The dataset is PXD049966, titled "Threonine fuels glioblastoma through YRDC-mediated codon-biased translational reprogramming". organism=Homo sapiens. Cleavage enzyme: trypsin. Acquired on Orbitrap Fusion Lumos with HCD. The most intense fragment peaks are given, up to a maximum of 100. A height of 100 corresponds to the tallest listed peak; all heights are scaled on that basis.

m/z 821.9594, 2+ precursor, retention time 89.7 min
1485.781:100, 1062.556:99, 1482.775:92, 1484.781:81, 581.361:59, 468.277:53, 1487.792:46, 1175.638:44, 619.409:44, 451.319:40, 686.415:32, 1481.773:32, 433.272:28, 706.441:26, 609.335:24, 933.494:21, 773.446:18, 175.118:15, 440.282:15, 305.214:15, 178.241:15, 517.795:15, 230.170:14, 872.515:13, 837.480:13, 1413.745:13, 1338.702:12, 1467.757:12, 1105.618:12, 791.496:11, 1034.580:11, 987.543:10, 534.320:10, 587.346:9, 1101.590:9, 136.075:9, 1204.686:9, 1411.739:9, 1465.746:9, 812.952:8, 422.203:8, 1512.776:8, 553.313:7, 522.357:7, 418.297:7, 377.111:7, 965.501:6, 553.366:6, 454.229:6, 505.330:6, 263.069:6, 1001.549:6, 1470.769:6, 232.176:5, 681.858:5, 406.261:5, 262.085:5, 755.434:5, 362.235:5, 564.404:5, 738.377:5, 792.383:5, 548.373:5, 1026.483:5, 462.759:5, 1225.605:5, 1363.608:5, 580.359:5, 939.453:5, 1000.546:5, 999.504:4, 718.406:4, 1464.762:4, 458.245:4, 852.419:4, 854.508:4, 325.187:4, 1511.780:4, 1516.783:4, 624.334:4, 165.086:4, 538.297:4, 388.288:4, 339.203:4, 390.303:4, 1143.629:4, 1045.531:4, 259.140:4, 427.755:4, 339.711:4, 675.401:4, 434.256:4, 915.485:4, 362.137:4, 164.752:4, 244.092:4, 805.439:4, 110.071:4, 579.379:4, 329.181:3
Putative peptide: (tmtpro)-YLPLNEAVYTR
How sure: 99%
Other possibilities: none in contention
Formula: C70[13C]7H120N16[15N]2O21 | Calculated mass: 1641.9051 Da | Error: -0.5 ppm | Share of listed intensity explained: 32% | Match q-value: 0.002 | Source protein: Long-chain fatty acid transport protein 1 (SLC27A1, Q6PCB7) | Position in protein: 628-638 | Species: Homo sapiens | Neutral mass: 1641.904 Da | Residues the ladder does not order: Y9-T10
Marked peaks:
175.118	y1
538.297	y4
609.335	y5
738.377	y6
852.419	y7
965.501	y8
1062.556	y9
1175.638	y10
468.277	b1
581.361	b2
791.496	b4
1034.580	b6
1105.618	b7
1204.686	b8
259.140	y2-NH3
422.203	y3-NH3
1045.531	y9-NH3
440.282	a1
553.366	a2
812.952	precursor-H2O++
325.187	int. PLN
454.229	int. PLNE
624.334	int. PLNEAV
136.075	Imm-Y
305.214	intact tag